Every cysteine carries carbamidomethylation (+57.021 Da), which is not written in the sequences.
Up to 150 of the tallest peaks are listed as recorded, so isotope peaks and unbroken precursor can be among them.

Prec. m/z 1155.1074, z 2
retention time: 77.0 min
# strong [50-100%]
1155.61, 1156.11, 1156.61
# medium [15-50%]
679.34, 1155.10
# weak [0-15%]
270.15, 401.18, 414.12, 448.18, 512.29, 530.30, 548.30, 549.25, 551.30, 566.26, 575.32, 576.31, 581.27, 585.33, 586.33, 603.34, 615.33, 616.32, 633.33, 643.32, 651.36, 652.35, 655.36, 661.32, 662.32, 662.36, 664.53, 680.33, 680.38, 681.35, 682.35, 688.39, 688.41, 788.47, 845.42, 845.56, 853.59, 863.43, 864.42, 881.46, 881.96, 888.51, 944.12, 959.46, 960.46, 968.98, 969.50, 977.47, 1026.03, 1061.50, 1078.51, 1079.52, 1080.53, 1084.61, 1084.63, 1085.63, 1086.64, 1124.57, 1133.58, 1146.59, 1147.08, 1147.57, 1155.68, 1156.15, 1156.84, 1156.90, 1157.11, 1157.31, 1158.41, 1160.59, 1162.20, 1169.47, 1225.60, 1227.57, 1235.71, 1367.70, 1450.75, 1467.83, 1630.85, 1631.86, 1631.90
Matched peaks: b5-H2O at 530.30, b5 at 548.30, y5 at 575.32, b6-H2O at 661.32, b6-H2O iso1 at 662.32, b6 at 679.34, y6 at 688.39, b8-H2O at 845.42, b8 at 863.43, y16++ at 881.46, y16++ iso1 at 881.96, y8 at 888.51, b9-H2O at 959.46, b9-NH3 at 960.46, b9 at 977.47, b10-NH3 at 1061.50, b10 at 1078.51, b10 iso1 at 1079.52, b10 iso2 at 1080.53, y10 at 1084.63, y10 iso1 at 1085.63, y10 iso2 at 1086.64, prec-NH3++ at 1146.59, prec++ at 1155.10, prec++ iso1 at 1155.61, prec++ iso2 at 1156.11, prec++ iso3 at 1156.61, b11 at 1225.60, y15 at 1630.85, y15 iso1 at 1631.86
Suggested sequence: LFLSSMPSNTFPVTVLQNSVK (90%)
Modified residues: none
Formula: C105H169N25O31S
Calculated monoisotopic mass: 2308.2137 Da
Mass error: -5.8 ppm
Share of listed intensity explained: 65%
Backbone bonds with an ion: 9 of 20
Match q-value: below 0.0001
Measured neutral mass: 2308.200 Da
Order not fixed by the main ion series: L1-S5, P7-S8, P12-V13, T14-V15, Q17-K21

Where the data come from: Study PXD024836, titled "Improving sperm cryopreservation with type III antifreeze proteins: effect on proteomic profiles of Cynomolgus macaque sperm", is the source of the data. Conditions of this sample: organism: Macaca fascicularis; material: sperm. Protein digestion was performed with trypsin. Mass spectrometer used: timsTOF Pro.